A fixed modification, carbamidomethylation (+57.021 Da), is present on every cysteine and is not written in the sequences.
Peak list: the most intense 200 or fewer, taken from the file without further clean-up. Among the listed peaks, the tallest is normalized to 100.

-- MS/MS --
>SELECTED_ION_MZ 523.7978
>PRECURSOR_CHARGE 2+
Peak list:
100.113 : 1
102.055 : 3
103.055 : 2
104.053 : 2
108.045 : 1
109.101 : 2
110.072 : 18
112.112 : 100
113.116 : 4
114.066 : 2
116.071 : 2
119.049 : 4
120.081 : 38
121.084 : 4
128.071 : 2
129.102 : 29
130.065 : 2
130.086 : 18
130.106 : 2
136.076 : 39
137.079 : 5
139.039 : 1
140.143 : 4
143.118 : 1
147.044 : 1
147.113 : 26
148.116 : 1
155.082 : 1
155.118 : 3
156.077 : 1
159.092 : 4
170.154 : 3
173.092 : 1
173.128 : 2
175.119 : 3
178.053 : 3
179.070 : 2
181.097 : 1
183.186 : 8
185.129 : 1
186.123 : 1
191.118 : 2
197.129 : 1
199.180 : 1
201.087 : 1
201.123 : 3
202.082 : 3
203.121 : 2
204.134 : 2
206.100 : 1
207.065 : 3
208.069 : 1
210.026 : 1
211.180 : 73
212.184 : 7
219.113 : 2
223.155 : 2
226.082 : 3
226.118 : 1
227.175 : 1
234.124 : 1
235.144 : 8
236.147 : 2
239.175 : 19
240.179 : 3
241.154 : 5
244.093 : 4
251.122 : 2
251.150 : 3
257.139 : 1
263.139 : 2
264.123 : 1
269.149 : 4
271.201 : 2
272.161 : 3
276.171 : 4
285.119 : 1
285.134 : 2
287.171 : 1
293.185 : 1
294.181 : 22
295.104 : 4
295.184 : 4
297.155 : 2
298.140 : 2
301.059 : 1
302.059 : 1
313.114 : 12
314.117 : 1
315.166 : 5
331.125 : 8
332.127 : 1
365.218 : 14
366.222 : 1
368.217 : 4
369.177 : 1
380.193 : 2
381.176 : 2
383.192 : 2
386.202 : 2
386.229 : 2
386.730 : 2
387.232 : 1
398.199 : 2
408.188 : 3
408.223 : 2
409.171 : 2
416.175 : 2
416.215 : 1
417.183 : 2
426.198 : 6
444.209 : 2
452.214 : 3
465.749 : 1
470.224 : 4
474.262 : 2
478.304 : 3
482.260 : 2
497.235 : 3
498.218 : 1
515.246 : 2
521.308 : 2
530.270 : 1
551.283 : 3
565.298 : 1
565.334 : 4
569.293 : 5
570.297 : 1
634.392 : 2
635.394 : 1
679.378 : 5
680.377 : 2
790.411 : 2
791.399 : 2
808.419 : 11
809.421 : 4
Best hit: [Delta:H(2)C(2)]-VLENSLAFK 0.90
Monoisotopic mass: 1045.5808 Da; Precursor error: +0.2 ppm; Bonds covered: 7 of 8; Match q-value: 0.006; From protein: Alpha-2u globulin (Mup4l4, F7EMS3); Protein positions: 66-74; Organism: Rattus norvegicus; Measured neutral mass: 1045.581 Da; Residues the ladder does not order: V1-L2
Explained peaks:
  102.055 imm. E
  120.081 imm. F
  121.084 imm. F 13C
  129.102 y1-H2O
  130.086 y1-NH3
  130.106 y1-H2O 13C
  147.113 y1
  148.116 y1 13C
  211.180 a2
  212.184 a2 13C
  239.175 b2
  240.179 b2 13C
  272.161 SLA internal
  276.171 y2-H2O
  294.181 y2
  295.184 y2 13C
  297.155 NSL-H2O internal
  313.114 ENS-H2O internal
  314.117 ENS-H2O internal 13C
  315.166 NSL internal
  331.125 ENS internal
  332.127 ENS internal 13C
  365.218 y3
  366.222 y3 13C
  368.217 b3
  386.202 NSLA internal
  444.209 LENS internal
  478.304 y4
  482.260 b4
  551.283 b5-H2O
  565.334 y5
  569.293 b5
  570.297 b5 13C
  679.378 y6
  680.377 y6 13C
  790.411 y7-H2O
  791.399 y7-NH3
  808.419 y7
  809.421 y7 13C

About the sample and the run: Species sampled: Rattus norvegicus. Sample details: method: nanoLC-MS/MS, data-dependent acquisition, label-free. enzyme=trypsin.